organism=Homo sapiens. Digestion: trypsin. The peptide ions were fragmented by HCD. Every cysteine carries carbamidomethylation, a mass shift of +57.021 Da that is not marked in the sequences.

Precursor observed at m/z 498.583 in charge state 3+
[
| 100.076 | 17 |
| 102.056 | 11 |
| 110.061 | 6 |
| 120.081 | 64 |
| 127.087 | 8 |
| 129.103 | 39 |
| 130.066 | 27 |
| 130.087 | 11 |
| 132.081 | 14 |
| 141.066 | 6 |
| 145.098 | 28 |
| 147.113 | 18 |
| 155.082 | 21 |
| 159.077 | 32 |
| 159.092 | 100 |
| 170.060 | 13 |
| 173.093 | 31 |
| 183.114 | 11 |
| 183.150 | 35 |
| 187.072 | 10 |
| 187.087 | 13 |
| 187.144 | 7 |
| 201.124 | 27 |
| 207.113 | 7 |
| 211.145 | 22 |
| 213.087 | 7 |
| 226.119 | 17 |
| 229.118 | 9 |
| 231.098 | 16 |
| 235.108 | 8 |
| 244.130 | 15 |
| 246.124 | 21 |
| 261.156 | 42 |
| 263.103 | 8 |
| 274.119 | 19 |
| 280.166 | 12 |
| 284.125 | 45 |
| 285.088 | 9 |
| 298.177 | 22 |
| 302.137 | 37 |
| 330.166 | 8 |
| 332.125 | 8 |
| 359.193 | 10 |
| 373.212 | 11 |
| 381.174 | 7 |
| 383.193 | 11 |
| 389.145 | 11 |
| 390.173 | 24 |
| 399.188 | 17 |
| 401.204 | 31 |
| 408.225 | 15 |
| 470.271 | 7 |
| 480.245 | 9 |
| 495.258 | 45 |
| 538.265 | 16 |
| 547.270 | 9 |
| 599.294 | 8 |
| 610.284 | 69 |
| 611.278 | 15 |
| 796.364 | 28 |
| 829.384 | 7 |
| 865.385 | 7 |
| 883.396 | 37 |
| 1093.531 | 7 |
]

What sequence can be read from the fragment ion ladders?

At charge 3+, a precursor m/z of 498.583 gives a neutral mass of 1492.727 Da.

The y ions, taken from the C-terminus, build up from water plus a proton (19.018):
y1 147.113: +128.095 = K
y2 261.156: +114.043 = N
y3 408.225: +147.069 = F
y4 495.258: +87.033 = S
y5 610.284: +115.026 = D
y6 796.364: +186.080 = W
y7 883.396: +87.032 = S
y9 1093.531: +210.135 = maybe L/I + P; order not shown
How far from the last y ion to MH+? 400.20 = residues left unassigned

The b series is read from the N-terminus and starts from a proton (1.007):
b2 173.093: +172.086 = maybe A + T; order not shown
b3 302.137: +129.044 = E
b4 401.204: +99.067 = V

Combined: [gap 172.086]EV[gap 210.135]SWDSFNK. These steps give only the mass of each gap.

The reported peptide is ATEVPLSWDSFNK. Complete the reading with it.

172.086 = AT (calculated 172.085)
210.135 = PL (calculated 210.137)
Peptide mass: 1492.720 Da (calculated).

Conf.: secure
Fragment ions: 102.056 is immonium E, 120.081 is immonium F, 129.103 is y1-H2O, 130.087 is y1-NH3, 145.098 is a2, 147.113 is y1, 155.082 is b2-H2O, 159.092 is immonium W, 173.093 is b2, 183.114 is LS-H2O internal, 183.150 is PL-CO internal, 201.124 is LS internal, 207.113 is SF-CO internal, 211.145 is PL internal, 213.087 is TE-H2O internal, 229.118 is EV internal, 231.098 is TE internal, 235.108 is SF internal, 244.130 is y2-NH3, 246.124 is SW-CO internal, 261.156 is y2, 274.119 is SW internal, 280.166 is PLS-H2O internal, 284.125 is b3-H2O, 298.177 is PLS internal, 302.137 is b3, 330.166 is TEV internal, 373.212 is a4, 383.193 is b4-H2O, 389.145 is SWD internal, 390.173 is y6-NH3++, 401.204 is b4, 408.225 is y3, 480.245 is b5-H2O, 495.258 is y4, 538.265 is y9-H2O++, 547.270 is y9++, 610.284 is y5, 796.364 is y6, 865.385 is y7-H2O, 883.396 is y7, 1093.531 is y9